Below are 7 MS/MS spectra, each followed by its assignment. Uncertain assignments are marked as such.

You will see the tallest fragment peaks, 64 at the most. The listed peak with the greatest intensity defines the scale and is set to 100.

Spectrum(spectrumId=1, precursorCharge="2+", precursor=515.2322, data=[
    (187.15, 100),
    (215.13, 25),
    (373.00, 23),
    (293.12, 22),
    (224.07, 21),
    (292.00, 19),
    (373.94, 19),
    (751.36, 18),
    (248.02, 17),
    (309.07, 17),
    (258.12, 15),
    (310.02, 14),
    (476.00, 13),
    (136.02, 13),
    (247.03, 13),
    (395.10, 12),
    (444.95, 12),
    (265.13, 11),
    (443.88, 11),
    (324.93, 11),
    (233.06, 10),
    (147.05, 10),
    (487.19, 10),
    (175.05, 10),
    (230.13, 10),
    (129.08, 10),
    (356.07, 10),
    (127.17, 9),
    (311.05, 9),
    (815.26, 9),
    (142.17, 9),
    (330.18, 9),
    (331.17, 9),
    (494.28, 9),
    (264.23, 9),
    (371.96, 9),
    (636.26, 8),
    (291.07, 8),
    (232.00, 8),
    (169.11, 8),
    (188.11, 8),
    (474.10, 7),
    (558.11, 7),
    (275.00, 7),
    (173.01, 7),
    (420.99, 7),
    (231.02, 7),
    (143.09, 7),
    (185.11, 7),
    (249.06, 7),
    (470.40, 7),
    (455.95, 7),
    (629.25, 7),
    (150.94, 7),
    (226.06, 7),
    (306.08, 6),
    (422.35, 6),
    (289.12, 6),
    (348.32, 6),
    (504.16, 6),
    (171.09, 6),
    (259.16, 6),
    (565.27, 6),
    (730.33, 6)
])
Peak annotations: 129.08 [y1-H2O], 136.02 [imm Y], 147.05 [y1], 187.15 [a2], 215.13 [b2], 230.13 [y2-H2O], 248.02 [y2], 330.18 [b3], 395.10 [y3], 558.11 [y4], 629.25 [y5], 815.26 [y7]
Suggested sequence: DVDAAYM(ox)TK, near certain
Modifications: oxidation on M7
Theoretical neutral mass: 1028.4485 Da
Precursor error: +1.3 ppm
Observed mass: 1028.450 Da

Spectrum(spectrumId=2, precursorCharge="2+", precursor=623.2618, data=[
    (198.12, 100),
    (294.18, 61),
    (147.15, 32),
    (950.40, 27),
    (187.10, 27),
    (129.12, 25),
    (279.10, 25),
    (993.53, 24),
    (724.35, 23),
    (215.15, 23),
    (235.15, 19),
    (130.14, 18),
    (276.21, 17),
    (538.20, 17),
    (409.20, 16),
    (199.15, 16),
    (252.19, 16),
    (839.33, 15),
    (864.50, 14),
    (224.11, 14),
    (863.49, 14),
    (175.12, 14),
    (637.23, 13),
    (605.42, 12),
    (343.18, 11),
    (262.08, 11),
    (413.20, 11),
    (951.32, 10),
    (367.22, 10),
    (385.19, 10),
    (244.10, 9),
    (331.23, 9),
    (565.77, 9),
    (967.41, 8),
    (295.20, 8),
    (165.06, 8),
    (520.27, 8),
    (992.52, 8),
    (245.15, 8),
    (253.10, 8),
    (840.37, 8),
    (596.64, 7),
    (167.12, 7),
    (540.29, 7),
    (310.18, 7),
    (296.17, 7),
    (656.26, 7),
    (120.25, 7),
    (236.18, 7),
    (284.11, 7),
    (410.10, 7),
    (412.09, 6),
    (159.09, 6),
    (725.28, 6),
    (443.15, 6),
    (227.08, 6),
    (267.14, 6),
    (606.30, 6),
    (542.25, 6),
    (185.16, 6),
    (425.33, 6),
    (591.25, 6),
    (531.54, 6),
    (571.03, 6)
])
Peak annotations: 129.12 [y1-H2O], 147.15 [y1], 276.21 [y2-H2O], 279.10 [b2], 294.18 [y2], 310.18 [y5-H2O^2+], 409.20 [y3], 520.27 [y4-H2O], 538.20 [y4], 591.25 [b5-H2O], 637.23 [y5], 724.35 [y6], 725.28 [y6 isotope], 839.33 [y7], 840.37 [y7 isotope], 950.40 [y8-NH3], 951.32 [y8-NH3 isotope], 967.41 [y8]
Suggested sequence: MM(ox)QDSVEDFK, likely or M(ox)MQDSVEDFK, long shot
Localization is not certain.
Observed mass: 1244.509 Da

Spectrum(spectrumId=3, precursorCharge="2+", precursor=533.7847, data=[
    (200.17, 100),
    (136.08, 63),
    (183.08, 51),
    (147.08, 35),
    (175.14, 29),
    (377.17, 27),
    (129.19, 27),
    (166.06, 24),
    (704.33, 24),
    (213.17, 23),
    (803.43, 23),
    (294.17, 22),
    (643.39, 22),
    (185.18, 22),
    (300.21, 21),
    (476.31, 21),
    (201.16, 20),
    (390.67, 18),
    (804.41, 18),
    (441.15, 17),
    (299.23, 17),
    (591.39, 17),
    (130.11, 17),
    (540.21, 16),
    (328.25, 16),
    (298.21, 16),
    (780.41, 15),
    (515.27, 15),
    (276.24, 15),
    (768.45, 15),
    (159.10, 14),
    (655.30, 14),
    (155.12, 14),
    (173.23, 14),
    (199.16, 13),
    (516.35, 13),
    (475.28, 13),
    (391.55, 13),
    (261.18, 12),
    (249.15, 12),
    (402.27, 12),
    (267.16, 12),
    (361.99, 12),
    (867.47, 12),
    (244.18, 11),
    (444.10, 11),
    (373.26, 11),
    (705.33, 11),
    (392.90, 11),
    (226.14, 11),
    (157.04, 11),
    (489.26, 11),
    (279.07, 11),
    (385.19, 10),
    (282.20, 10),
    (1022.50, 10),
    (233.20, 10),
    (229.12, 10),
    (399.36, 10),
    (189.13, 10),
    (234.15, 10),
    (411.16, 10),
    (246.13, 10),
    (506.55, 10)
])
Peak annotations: 147.08 [y1], 183.08 [b2-NH3], 200.17 [b2], 276.24 [y2-H2O], 282.20 [b3-NH3], 294.17 [y2], 299.23 [b3], 328.25 [y5^2+], 441.15 [y3], 540.21 [y4], 655.30 [y5], 768.45 [y6], 867.47 [y7]
Suggested sequence: AQVLDVM(ox)FK, near certain
Modifications: oxidation on M7
Theoretical neutral mass: 1065.5529 Da
Precursor error: +1.9 ppm
Observed mass: 1065.555 Da

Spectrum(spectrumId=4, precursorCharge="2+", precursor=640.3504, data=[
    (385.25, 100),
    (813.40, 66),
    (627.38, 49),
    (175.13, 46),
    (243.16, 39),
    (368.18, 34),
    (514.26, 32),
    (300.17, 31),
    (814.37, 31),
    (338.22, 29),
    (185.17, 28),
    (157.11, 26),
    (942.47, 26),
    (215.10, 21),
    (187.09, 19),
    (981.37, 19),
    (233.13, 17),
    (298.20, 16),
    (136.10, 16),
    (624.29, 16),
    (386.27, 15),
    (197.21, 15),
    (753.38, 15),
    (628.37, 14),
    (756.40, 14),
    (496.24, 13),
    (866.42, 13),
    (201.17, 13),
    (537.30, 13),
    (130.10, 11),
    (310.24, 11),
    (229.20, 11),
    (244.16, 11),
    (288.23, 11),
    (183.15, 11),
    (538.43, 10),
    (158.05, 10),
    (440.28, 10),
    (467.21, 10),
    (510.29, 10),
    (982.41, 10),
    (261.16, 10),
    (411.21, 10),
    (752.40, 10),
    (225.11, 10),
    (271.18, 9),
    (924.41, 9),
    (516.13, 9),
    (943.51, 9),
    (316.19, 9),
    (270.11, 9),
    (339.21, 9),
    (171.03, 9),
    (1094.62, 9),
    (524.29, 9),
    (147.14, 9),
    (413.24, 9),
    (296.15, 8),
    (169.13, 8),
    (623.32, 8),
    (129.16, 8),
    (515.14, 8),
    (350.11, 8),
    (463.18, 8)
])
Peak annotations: 157.11 [y1-H2O], 175.13 [y1], 197.21 [a2], 225.11 [b2], 270.11 [y2-H2O], 271.18 [y2-NH3], 288.23 [y2], 310.24 [a3], 338.22 [b3], 368.18 [y3-NH3], 385.25 [y3], 386.27 [y3 isotope], 467.21 [b4], 496.24 [y4-H2O or a5], 514.26 [y4], 515.14 [y4 isotope], 524.29 [b5], 627.38 [y5], 628.37 [y5 isotope], 756.40 [y6], 813.40 [y7], 814.37 [y7 isotope], 942.47 [y8], 943.51 [y8 isotope]
Suggested sequence: (pyro)-QLLEGELEPLR, near certain
Modifications: cyclisation to pyroglutamate on the N-terminus
Theoretical neutral mass: 1278.6820 Da
Precursor error: +3.3 ppm
Observed mass: 1278.686 Da

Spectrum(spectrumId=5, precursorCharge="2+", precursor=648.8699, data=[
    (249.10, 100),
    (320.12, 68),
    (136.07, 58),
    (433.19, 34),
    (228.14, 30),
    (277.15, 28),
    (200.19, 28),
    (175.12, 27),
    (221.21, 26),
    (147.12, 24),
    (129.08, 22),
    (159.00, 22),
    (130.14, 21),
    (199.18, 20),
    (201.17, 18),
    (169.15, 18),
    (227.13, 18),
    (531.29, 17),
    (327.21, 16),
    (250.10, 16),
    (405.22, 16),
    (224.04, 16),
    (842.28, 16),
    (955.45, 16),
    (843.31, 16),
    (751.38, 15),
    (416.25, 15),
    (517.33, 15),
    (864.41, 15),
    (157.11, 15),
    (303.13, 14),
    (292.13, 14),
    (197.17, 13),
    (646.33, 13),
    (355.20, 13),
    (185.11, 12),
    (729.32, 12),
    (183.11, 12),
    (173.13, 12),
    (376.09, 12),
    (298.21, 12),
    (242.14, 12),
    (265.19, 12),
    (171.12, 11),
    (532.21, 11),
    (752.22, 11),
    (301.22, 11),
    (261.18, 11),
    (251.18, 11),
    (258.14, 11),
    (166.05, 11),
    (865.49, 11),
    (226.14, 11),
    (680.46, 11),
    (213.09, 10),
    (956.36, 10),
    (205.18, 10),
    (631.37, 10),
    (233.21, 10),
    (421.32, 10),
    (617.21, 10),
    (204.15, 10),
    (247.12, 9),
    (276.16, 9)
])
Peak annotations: 129.08 [y1-H2O], 136.07 [imm Y], 147.12 [y1], 221.21 [a2], 228.14 [y2-H2O], 249.10 [b2], 292.13 [a3], 303.13 [y3], 320.12 [b3], 405.22 [a4], 416.25 [y4], 433.19 [b4], 517.33 [y5], 617.21 [b6], 680.46 [y6], 751.38 [y7], 864.41 [y8]
Suggested sequence: (-h2o)-EHALLAYTLGVK, near certain
Modifications: dehydration on the N-terminus
Theoretical neutral mass: 1295.7238 Da
Precursor error: +1.1 ppm
Observed mass: 1295.725 Da

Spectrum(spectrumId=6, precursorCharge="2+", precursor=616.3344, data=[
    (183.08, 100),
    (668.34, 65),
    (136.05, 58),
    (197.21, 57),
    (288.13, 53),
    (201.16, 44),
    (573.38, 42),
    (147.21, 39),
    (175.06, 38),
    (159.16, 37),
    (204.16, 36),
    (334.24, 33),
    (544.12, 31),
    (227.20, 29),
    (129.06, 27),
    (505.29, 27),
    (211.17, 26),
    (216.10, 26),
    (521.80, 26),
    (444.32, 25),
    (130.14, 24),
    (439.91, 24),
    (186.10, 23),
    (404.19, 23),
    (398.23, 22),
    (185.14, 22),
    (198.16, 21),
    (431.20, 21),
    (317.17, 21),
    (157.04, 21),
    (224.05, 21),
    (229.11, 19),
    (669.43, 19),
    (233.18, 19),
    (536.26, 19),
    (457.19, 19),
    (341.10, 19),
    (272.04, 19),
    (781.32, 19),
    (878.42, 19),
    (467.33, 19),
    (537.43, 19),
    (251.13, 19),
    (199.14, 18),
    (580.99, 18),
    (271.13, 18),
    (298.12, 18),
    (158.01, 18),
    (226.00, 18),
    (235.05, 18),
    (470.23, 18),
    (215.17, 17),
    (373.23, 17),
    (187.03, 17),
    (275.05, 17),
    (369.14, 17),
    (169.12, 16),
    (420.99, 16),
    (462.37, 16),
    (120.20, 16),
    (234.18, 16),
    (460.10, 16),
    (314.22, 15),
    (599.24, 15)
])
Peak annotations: 129.06 [y1-H2O], 136.05 [imm Y], 147.21 [y1], 186.10 [y2-H2O], 197.21 [a2], 204.16 [y2], 317.17 [y3], 404.19 [y4], 439.91 [y8^2+], 505.29 [y5], 668.34 [y6], 669.43 [y6 isotope], 781.32 [y7], 878.42 [y8]
Suggested sequence: (-nh3)-QLEPIYTSLGK, near certain
Modifications: ammonia loss on the N-terminus
Theoretical neutral mass: 1230.6496 Da
Precursor error: +3.8 ppm
Observed mass: 1230.654 Da

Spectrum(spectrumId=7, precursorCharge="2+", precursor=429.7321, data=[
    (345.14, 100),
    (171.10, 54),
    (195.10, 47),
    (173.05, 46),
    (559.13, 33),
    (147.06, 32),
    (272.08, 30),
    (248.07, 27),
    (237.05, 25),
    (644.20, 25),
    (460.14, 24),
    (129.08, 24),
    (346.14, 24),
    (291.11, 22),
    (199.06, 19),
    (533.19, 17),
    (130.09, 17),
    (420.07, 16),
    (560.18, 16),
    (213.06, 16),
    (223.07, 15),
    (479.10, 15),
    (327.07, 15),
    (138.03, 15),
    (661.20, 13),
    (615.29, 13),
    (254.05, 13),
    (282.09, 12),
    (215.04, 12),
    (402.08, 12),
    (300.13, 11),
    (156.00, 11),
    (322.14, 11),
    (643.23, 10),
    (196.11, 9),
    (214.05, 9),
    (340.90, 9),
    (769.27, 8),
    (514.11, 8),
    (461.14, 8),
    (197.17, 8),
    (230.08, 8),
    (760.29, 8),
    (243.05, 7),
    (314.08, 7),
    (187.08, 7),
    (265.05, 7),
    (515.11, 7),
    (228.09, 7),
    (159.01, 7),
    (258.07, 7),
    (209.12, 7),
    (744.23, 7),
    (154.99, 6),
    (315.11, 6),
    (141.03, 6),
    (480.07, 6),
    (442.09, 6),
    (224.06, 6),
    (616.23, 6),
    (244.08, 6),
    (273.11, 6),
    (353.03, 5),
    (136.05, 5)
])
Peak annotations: 129.08 [y1-H2O], 147.06 [y1], 171.10 [b1], 230.08 [y2-H2O], 248.07 [y2], 272.08 [a2], 282.09 [b2-H2O], 300.13 [b2], 345.14 [y3], 442.09 [y4-H2O], 460.14 [y4], 461.14 [y4 isotope], 514.11 [b4], 559.13 [y5], 560.18 [y5 isotope]
Suggested sequence: (ac)-KEVDPTK, very likely or K(ac)EVDPTK, long shot
Localization is not certain.
Modifications: acetylation on the N-terminus
Theoretical neutral mass: 857.4494 Da
Precursor error: +0.2 ppm
Observed mass: 857.450 Da

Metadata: Sample source (organism): Mus musculus. Analysis was carried out on Orbitrap Fusion Lumos. Low-resolution MS/MS; allow 0.5 m/z on fragment masses.